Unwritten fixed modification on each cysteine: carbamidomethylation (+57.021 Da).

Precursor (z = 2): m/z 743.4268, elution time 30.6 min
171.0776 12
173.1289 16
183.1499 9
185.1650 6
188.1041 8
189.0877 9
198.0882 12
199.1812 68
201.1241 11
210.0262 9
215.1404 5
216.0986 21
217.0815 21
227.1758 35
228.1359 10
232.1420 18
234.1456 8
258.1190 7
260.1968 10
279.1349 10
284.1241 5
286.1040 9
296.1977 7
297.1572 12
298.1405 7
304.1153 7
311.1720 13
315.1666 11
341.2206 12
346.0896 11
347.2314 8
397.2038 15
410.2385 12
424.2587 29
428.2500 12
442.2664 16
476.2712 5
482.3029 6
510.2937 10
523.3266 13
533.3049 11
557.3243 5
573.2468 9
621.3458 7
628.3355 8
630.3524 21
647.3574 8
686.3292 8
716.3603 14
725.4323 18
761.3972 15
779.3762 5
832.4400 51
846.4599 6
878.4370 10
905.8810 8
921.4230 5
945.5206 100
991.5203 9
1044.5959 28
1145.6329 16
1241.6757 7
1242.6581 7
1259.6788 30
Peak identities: 260.1968 y2 +IK | 533.3049 y4 +CI | 647.3574 y5 +N | 761.3972 y6 +N | 832.4400 y7 +A | 945.5206 y8 +I | 1044.5959 y9 +V | 1145.6329 y10 +T | 1259.6788 y11 +N | 630.3524 y11++ | 227.1758 b2 +II | 341.2206 b3 +N | 442.2664 b4 +T | 1241.6757 y11-H2O | 1242.6581 y11-NH3 | 621.3458 y11-H2O++ | 424.2587 b4-H2O | 523.3266 b5-H2O | 199.1812 a2 | 173.1289 internal-TV-CO | 188.1041 internal-NT-CO | 198.0882 internal-NT-H2O | 201.1241 internal-TV | 216.0986 internal-NT | 228.1359 internal-IN | 297.1572 internal-NTV-H2O | 315.1666 internal-NTV | 428.2500 internal-INTV
Putative IDs:
1. IINTVIANNCIIK	99%
Modifications: only the fixed ones
Molecular formula: C65H116N18O19S
Calculated monoisotopic mass: 1484.8385 Da
Share of listed intensity explained: 64%
Backbone bonds with an ion: 9 of 12
Precursor neutral mass: 1484.839 Da

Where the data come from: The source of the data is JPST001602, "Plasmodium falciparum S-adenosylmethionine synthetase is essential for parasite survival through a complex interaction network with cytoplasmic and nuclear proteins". Conditions of this sample: organism: Plasmodium falciparum; strain: NF54; extract: streptavidin pull-down of biotinylated proteins; method: nanoLC-MS/MS Orbitrap Exploris 480 DDA positive mode. The proteins underwent trypsin digestion. The peptide ions were fragmented by HCD.